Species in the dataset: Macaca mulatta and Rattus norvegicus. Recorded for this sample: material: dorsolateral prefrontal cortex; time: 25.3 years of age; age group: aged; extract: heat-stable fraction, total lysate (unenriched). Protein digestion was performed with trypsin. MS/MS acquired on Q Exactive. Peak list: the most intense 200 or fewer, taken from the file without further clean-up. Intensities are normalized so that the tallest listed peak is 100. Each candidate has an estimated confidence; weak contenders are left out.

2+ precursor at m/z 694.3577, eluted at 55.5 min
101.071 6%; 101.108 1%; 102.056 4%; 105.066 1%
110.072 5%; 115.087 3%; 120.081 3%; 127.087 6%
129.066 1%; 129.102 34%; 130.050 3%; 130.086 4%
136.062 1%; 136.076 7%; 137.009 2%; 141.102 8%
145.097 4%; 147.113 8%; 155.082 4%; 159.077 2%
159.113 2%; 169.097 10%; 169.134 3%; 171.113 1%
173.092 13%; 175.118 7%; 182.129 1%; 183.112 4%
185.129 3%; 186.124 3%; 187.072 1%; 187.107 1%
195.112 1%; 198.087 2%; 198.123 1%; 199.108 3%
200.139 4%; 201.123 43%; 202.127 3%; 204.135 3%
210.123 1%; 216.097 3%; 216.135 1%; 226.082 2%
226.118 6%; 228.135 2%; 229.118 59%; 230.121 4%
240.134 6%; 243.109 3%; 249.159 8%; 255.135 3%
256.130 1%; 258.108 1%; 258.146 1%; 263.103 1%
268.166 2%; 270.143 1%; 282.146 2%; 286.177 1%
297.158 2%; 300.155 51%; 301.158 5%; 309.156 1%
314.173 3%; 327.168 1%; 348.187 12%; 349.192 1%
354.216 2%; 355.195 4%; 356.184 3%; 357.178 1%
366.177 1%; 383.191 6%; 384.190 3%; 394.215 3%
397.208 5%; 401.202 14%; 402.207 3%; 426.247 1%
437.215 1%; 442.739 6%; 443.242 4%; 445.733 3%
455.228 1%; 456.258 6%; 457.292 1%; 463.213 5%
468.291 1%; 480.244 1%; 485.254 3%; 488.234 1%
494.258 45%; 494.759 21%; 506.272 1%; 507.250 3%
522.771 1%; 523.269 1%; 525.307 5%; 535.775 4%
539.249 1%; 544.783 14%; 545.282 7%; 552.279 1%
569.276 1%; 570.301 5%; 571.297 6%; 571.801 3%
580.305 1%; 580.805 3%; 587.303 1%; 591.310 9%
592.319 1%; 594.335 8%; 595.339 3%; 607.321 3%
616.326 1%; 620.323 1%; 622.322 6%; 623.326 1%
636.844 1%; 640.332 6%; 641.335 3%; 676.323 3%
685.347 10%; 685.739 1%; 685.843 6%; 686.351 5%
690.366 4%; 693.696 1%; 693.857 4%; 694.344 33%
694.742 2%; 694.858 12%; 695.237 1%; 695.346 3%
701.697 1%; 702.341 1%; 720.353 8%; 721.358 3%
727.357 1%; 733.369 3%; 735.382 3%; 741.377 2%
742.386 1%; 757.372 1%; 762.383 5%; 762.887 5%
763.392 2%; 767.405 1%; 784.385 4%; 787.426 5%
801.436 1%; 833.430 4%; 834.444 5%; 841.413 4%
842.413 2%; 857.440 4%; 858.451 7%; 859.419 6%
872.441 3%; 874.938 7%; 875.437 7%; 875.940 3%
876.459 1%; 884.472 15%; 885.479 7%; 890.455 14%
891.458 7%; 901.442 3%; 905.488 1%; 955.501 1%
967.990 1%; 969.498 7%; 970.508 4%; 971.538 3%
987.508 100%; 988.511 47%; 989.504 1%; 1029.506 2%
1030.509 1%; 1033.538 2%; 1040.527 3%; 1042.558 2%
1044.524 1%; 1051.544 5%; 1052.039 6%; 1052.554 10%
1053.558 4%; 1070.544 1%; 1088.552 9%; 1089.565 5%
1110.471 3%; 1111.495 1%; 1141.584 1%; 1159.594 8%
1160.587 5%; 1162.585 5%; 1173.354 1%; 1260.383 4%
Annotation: 987.51 = y10+ | 229.12 = b2+ | 300.16 = b3+ | 988.51 = y10+ M+1 | 494.26 = y10++ | 201.12 = a2+ | 129.10 = y1-H2O+ | 494.76 = y10++ M+1 | 890.46 = y9+ | 401.20 = b4+ | 544.78 = y11++ | 173.09 = internal AT | 348.19 = y4+ | 685.35 = p-H2O++ | 1088.55 = y11+ | 591.31 = y6+ | 147.11 = y1+ | 720.35 = y7+ | 1159.59 = y12+ | 545.28 = y11++ M+1 | 969.50 = y10-H2O+ | 891.46 = y9+ M+1 | 685.84 = p-H2O++ M+1 | 240.13 = internal EK-H2O | 640.33 = internal PGLEKD | 127.09 = internal PG-CO | 571.30 = y12-H2O++ | 383.19 = b4-H2O+ | 1160.59 = y12+ M+1 | 397.21 = internal PGLE | 301.16 = b3+ M+1 | 463.21 = y5+ | 155.08 = internal PG | 535.78 = y11-H2O++ | 833.43 = y8+ | 130.09 = y1-NH3+ | 145.10 = internal AT-CO | 102.06 = immonium E | 230.12 = b2+ M+1 | 970.51 = y10-H2O+ M+1 | 186.12 = y2-H2O+ | 872.44 = y9-H2O+ | 445.73 = y9++ | 185.13 = internal LA | 485.25 = y10-H2O++ | 402.21 = b4+ M+1 | 721.36 = y7+ M+1 | 202.13 = a2+ M+1 | 571.80 = y12-H2O++ M+1 | 199.11 = internal TP | 204.14 = y2+ | 641.34 = internal PGLEKD M+1 | 1040.53 = b10+ | 282.15 = b3-H2O+ | 268.17 = internal PGL | 286.18 = internal LAT | 1070.54 = y11-H2O+ | 258.15 = internal EK | 256.13 = internal TPG | 349.19 = y4+ M+1 | 327.17 = internal ATPG | 636.84 = y13++ | 171.11 = internal GL | 592.32 = y6+ M+1 | 702.34 = y7-H2O+ | 437.22 = y9-NH3++ | 480.24 = b5-H2O+ | 1141.58 = y12-H2O+ | 580.31 = y12++ | 270.14 = internal ATP | 101.11 = immonium K | 187.11 = y2-NH3+
Suggested sequence: DLATPGLEKDSGGK (high, 99%)
Calculated mass: 1386.6991 Da
Mass error: +1.3 ppm
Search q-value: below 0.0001
Observed mass: 1386.701 Da
Order not fixed by the main ion series: S11-G12